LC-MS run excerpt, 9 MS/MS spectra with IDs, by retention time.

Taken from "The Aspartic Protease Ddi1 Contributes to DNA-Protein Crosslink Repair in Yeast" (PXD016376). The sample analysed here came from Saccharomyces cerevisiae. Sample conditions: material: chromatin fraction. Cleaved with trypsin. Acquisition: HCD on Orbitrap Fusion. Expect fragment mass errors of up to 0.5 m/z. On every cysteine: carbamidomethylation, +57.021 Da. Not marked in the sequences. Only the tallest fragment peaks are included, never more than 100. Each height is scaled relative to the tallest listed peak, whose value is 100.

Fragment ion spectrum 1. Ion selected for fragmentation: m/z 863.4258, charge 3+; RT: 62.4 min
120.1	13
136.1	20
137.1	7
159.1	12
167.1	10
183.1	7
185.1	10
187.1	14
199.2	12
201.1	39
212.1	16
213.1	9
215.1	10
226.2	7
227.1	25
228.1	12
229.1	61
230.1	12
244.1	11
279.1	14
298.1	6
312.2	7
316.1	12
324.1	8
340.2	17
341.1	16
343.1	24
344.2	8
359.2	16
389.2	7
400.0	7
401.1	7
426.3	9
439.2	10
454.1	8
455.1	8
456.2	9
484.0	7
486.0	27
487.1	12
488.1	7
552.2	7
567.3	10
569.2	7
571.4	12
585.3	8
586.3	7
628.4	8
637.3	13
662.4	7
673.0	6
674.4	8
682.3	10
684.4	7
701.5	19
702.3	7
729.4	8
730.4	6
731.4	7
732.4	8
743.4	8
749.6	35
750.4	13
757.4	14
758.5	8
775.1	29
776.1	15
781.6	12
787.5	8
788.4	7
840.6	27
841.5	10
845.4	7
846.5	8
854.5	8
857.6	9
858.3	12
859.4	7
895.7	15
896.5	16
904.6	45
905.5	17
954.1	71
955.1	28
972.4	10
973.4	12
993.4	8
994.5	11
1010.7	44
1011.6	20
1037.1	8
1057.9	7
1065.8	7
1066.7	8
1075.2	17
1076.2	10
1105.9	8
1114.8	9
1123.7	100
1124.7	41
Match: VENPEIVQMFGGNAEGLERELEK
Match confidence: confident
PTMs: none
Calculated mass: 2587.2588 Da
Explained peaks: imm. F = 120.1; a(2) = 201.1; b(2) = 229.1; b(3) = 343.1; y(3) = 389.2; b(5) = 569.2; y(12)++ = 673.0; y(5) = 674.4; b(6) = 682.3; y(13)++ = 701.5; y(20)+++ = 749.6; y(14)++ = 775.1; y(15)++ = 840.6; precursor-H2O+++ = 857.6; y(16)++ = 904.6; y(17)++ = 954.1; y(8) = 973.4; y(18)++ = 1010.7; y(19)++ = 1075.2; y(20)++ = 1123.7

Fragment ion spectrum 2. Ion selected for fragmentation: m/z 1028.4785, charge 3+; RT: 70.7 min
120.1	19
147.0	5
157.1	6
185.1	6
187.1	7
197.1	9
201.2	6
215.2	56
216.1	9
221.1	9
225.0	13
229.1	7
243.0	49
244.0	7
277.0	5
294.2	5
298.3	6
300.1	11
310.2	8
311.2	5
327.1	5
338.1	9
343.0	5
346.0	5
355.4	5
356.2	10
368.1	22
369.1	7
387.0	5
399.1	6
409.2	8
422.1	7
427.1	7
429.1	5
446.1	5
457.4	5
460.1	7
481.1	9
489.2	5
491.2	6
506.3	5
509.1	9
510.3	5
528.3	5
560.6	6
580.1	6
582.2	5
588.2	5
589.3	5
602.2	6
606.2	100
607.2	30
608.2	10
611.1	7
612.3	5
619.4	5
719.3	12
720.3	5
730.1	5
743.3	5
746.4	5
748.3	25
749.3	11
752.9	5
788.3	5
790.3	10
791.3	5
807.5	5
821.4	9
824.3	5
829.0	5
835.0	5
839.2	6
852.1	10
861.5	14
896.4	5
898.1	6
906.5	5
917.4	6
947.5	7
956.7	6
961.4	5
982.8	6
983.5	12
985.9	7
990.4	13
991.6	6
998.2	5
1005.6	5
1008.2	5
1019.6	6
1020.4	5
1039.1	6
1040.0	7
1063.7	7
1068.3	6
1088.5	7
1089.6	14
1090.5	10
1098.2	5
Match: EIIADSFETIMMAQHYDANIAIPSCDK
Match confidence: confident
PTMs: only the fixed ones
Calculated mass: 3082.4086 Da
Explained peaks: imm. F = 120.1; y(1) = 147.0; a(2) = 215.2; b(2)-H2O = 225.0; b(2) = 243.0; b(3)-H2O = 338.1; b(3) = 356.2; b(4)-H2O = 409.2; y(3) = 422.1; y(4) = 509.1; y(5)-H2O = 588.2; y(5) = 606.2; y(5) M+1 = 607.2; y(6) = 719.3; y(6) M+1 = 720.3; a(7) = 748.3; y(7) = 790.3; y(7) M+1 = 791.3; y(15)++ = 852.1; y(16)++ = 917.4; y(10) = 1088.5

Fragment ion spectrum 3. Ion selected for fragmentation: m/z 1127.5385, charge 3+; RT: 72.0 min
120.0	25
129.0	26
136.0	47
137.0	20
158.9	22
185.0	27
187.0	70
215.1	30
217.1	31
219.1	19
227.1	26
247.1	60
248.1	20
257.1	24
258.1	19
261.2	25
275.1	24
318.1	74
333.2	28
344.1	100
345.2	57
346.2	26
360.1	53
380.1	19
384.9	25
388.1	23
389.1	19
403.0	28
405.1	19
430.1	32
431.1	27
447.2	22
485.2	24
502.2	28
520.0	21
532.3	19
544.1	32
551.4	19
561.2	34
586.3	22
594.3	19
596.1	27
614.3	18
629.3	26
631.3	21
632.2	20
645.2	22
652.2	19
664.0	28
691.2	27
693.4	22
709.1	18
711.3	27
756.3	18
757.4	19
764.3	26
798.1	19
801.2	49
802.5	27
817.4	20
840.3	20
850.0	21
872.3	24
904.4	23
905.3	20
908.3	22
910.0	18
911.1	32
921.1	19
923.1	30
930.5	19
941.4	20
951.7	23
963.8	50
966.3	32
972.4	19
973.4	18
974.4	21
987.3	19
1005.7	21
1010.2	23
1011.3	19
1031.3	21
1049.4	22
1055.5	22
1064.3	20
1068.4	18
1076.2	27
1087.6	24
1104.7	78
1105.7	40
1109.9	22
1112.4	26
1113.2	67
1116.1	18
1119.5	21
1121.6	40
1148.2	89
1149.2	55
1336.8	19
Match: GEMLDYYDVSGCYILRPPSYAIWENIQK
Match confidence: confident
PTMs: only the fixed ones
Calculated mass: 3379.5893 Da
Explained peaks: imm. Y = 136.0; b(2) = 187.0; y(2) = 275.1; b(3) = 318.1; y(3) = 388.1; y(4) = 502.2; y(5)-NH3 = 614.3; y(5) = 631.3; b(6)-H2O = 691.2; b(6) = 709.1; y(6) = 817.4; b(7) = 872.3; y(7) = 930.5; b(8) = 987.3; b(9)-H2O = 1068.4; y(17)++ = 1076.2; y(18)++ = 1104.7; precursor-H2O+++ = 1121.6; y(19)++ = 1148.2; y(22)++ = 1336.8

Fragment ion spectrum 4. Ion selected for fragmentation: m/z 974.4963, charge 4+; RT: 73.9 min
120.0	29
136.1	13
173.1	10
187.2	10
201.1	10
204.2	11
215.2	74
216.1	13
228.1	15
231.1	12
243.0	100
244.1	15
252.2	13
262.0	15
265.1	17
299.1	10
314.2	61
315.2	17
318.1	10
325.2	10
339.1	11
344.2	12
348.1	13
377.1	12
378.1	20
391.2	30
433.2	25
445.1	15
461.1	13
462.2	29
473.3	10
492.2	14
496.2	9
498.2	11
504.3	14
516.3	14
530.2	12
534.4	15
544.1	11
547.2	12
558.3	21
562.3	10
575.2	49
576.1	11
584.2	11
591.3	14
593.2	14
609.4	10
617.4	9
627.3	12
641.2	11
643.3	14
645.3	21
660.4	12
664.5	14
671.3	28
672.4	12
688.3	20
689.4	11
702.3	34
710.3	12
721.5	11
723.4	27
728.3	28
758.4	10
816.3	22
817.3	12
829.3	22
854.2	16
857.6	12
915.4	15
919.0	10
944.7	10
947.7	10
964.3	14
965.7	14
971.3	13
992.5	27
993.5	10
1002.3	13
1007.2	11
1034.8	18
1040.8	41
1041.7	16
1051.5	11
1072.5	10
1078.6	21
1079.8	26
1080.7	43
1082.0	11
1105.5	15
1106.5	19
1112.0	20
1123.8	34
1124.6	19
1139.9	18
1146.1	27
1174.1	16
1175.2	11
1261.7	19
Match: IEAFTTLTESLQTLTSGVNHLHGISSELVNPIDDDK
Match confidence: confident
PTMs: none
Calculated mass: 3893.9535 Da
Explained peaks: imm. F = 120.0; a(2) = 215.2; b(2) = 243.0; y(2) = 262.0; b(3) = 314.2; y(3) = 377.1; b(4) = 461.1; y(4) = 492.2; b(5) = 562.3; b(6)-H2O = 645.3; y(6) = 702.3; y(7) = 816.3; y(7) M+1 = 817.3; y(8) = 915.4; y(18)++ = 1002.3; y(29)+++ = 1040.8; y(19)++ = 1051.5; y(21)++ = 1123.8; y(22)++ = 1174.1

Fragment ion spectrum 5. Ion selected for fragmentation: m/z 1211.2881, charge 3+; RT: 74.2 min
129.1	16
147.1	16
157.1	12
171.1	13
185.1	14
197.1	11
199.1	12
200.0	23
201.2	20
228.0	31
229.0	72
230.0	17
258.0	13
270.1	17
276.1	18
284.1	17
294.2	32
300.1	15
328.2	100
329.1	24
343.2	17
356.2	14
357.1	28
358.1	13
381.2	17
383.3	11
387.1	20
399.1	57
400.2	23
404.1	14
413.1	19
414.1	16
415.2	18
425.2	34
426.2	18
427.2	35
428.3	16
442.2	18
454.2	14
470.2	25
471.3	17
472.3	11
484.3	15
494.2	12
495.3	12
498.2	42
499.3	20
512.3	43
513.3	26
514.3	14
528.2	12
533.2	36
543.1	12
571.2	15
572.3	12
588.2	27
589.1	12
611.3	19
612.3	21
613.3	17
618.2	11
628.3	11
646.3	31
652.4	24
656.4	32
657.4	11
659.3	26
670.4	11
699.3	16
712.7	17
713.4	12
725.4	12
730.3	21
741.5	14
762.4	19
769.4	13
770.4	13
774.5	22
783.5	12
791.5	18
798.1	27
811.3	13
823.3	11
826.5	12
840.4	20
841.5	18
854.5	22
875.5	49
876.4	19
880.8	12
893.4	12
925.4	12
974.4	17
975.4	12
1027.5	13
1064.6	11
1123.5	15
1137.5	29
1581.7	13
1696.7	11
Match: NIEITVVKPDSDIVALSSEEINQYVTQIEQEK
Match confidence: confident
PTMs: none
Calculated mass: 3630.8516 Da
Explained peaks: y(1)-H2O = 129.1; y(1) = 147.1; a(2) = 200.0; b(2) = 228.0; y(2) = 276.1; b(3) = 357.1; y(3)-NH3 = 387.1; y(3) = 404.1; a(4) = 442.2; b(4) = 470.2; b(9)++ = 498.2; y(4) = 533.2; b(5) = 571.2; y(5)-H2O = 628.3; y(5) = 646.3; b(12)++ = 656.4; b(6) = 670.4; b(14)++ = 762.4; b(7) = 769.4; y(6) = 774.5; b(15)++ = 798.1; b(16)++ = 854.5; y(7) = 875.5; y(7) M+1 = 876.4; y(8) = 974.4; y(8) M+1 = 975.4; y(9) = 1137.5; y(28)++ = 1581.7

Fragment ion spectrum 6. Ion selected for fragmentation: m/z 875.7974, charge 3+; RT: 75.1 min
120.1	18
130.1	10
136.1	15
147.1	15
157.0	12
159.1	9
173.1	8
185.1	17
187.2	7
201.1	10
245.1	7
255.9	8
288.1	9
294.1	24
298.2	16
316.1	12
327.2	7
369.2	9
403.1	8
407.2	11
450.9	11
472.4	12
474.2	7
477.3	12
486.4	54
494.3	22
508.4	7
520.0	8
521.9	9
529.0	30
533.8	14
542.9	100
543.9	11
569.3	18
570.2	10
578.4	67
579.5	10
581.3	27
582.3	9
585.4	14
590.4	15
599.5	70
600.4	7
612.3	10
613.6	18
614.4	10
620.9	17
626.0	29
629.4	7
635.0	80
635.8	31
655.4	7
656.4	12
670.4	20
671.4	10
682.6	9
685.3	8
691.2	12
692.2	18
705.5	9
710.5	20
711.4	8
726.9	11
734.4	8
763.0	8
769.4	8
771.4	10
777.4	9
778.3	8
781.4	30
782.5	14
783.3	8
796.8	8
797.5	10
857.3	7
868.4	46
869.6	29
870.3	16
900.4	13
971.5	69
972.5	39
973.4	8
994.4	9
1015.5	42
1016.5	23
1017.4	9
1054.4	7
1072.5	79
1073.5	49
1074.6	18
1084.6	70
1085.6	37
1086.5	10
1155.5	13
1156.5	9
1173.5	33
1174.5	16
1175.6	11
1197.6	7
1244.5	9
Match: LRDIGTDEAILALATGFSAESSLFK
Match confidence: confident
PTMs: none
Calculated mass: 2624.3697 Da
Explained peaks: imm. F = 120.1; y(1)-NH3 = 130.1; y(1) = 147.1; y(2) = 294.1; y(3) = 407.2; b(8)++ = 450.9; b(9)++ = 486.4; y(4) = 494.3; y(9)++ = 508.4; b(10)++ = 542.9; y(5) = 581.3; y(5) M+1 = 582.3; b(11)++ = 599.5; b(12)++ = 635.0; b(6) = 656.4; y(6) = 710.5; y(6) M+1 = 711.4; b(14)++ = 726.9; b(7) or y(15)++ = 771.4; b(15)++ = 777.4; y(7) = 781.4; y(7) M+1 = 782.5; y(8) = 868.4; y(8) M+1 = 869.6; b(8) = 900.4; b(9) = 971.5; b(9) M+1 = 972.5; y(9) = 1015.5; y(9) M+1 = 1016.5; y(10)-H2O = 1054.4; y(10) = 1072.5; y(10) M+1 = 1073.5; b(10) = 1084.6; b(10) M+1 = 1085.6; y(11) = 1173.5; y(11) M+1 = 1174.5; b(11) = 1197.6; y(12) = 1244.5

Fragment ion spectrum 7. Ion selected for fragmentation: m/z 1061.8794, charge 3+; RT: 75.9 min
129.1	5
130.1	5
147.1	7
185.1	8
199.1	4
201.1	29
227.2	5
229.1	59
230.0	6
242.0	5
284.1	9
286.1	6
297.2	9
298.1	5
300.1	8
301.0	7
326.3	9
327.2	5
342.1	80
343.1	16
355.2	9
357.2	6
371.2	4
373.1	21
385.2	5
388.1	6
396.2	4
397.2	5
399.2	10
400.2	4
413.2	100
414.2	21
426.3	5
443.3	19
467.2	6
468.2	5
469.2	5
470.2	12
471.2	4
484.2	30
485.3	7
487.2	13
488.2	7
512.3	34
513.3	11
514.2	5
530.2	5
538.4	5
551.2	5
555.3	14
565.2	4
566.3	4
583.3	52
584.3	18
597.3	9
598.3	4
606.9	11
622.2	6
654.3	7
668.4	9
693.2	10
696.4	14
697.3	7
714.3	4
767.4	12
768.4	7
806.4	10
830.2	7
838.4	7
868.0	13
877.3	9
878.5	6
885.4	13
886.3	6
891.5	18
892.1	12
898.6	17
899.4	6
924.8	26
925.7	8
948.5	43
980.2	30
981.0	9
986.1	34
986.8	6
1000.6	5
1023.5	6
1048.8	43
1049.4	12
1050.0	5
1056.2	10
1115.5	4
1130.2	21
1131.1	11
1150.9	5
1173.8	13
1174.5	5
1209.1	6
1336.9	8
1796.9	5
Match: DLLAVAIAASYHYPEIEDLVDRIENPEK
Match confidence: confident
PTMs: none
Calculated mass: 3182.6136 Da
Explained peaks: y(1)-H2O = 129.1; y(1) = 147.1; a(2) = 201.1; b(2) = 229.1; b(3) = 342.1; y(3)-H2O = 355.2; y(3) = 373.1; a(4) = 385.2; b(4) = 413.2; b(4) M+1 = 414.2; y(7)++ = 443.3; y(4)-H2O = 469.2; y(4)-NH3 = 470.2; y(4)-NH3 M+1 = 471.2; a(5) = 484.2; y(4) = 487.2; b(5) = 512.3; b(5) M+1 = 513.3; a(6) = 555.3; b(6)-H2O = 565.2; b(6) = 583.3; b(6) M+1 = 584.3; y(10)++ = 606.9; a(7) = 668.4; b(7) = 696.4; b(7) M+1 = 697.3; b(8) = 767.4; b(8) M+1 = 768.4; y(20)+++ = 806.4; b(9) = 838.4; y(22)+++ = 868.0; y(7) = 885.4; y(7) M+1 = 886.3; y(23)+++ = 891.5; y(15)++ = 898.6; y(24)+++ = 924.8; y(25)+++ = 948.5; y(16)++ = 980.2; y(26)+++ = 986.1; y(17)++ = 1048.8; precursor-H2O+++ = 1056.2; y(18)++ = 1130.2; y(19)++ = 1173.8; y(20)++ = 1209.1

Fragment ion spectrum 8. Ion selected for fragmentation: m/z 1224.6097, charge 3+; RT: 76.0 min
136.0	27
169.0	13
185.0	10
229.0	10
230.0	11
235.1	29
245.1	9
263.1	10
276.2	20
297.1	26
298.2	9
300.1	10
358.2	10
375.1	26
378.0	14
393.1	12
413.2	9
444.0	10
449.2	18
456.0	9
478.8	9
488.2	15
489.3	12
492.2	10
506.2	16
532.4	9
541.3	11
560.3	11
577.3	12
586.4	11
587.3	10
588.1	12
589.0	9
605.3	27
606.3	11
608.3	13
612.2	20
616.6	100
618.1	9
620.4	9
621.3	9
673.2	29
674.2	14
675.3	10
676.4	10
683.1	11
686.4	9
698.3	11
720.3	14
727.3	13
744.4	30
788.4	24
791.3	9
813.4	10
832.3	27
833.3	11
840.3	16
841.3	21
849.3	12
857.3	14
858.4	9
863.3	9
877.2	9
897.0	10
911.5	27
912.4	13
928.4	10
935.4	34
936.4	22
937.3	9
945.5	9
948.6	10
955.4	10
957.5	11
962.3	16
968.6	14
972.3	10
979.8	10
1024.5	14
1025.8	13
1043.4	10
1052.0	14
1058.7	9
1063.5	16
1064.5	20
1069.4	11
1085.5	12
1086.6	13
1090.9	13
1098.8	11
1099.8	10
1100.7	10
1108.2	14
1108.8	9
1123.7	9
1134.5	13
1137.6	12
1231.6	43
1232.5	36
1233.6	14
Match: VYDNLDEILNDPHVDYIDALLPAQFNADIVEK
Match confidence: confident
PTMs: none
Calculated mass: 3670.8043 Da
Explained peaks: imm. Y = 136.0; a(2) = 235.1; b(2) = 263.1; y(2) = 276.2; y(3)-NH3 = 358.2; y(3) = 375.1; b(3) = 378.0; b(4) = 492.2; a(5) = 577.3; b(5) = 605.3; b(5) M+1 = 606.3; y(11)++ = 616.6; b(6) = 720.3; y(7) = 788.4; b(7)-NH3 = 832.3; b(7)-NH3 M+1 = 833.3; b(7) = 849.3; y(8) = 935.4; y(8) M+1 = 936.4; b(8) = 962.3; y(9) = 1063.5; b(19)++ = 1108.2; y(10) = 1134.5; y(11) = 1231.6; y(11) M+1 = 1232.5

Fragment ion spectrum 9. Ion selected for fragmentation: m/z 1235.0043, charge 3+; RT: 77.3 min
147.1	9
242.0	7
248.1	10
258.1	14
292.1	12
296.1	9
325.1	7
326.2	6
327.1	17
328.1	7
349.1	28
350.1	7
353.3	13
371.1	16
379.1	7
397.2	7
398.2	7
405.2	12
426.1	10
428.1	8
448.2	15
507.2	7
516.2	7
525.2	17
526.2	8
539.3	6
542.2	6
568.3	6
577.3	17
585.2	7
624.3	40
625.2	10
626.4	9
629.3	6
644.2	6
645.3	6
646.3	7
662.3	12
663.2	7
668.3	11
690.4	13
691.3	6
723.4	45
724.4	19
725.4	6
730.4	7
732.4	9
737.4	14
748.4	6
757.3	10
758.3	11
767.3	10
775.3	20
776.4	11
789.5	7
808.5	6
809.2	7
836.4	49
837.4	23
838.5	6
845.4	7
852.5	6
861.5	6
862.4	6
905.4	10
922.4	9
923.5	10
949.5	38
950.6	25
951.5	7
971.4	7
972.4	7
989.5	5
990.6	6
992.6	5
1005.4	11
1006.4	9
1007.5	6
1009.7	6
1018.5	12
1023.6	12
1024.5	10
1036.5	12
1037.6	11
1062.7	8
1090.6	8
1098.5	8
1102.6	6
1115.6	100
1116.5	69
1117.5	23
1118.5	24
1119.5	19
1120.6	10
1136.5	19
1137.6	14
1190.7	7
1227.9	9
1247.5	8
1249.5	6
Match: EQIYQIFTLLPPTTQVVLLSATMPNDVLEVTTK
Match confidence: confident
PTMs: none
Calculated mass: 3701.9842 Da
Explained peaks: y(1) = 147.1; y(2) = 248.1; b(2) = 258.1; y(3) = 349.1; y(3) M+1 = 350.1; b(3) = 371.1; y(4) = 448.2; b(4)-H2O = 516.2; y(5) = 577.3; y(11)++ = 624.3; b(5)-H2O = 644.2; b(5) = 662.3; y(6) = 690.4; y(6) M+1 = 691.3; b(6)-H2O = 757.3; b(6)-NH3 = 758.3; b(6) = 775.3; b(6) M+1 = 776.4; y(7) = 789.5; b(7)-NH3 = 905.4; b(7) = 922.4; y(9) = 1018.5; b(8) = 1023.6; b(19)-H2O++ = 1090.6; y(10)-NH3 = 1098.5; y(10) = 1115.6; y(10) M+1 = 1116.5; b(9)-H2O = 1118.5; b(9) = 1136.5; b(9) M+1 = 1137.6; y(23)++ = 1227.9; b(10) = 1249.5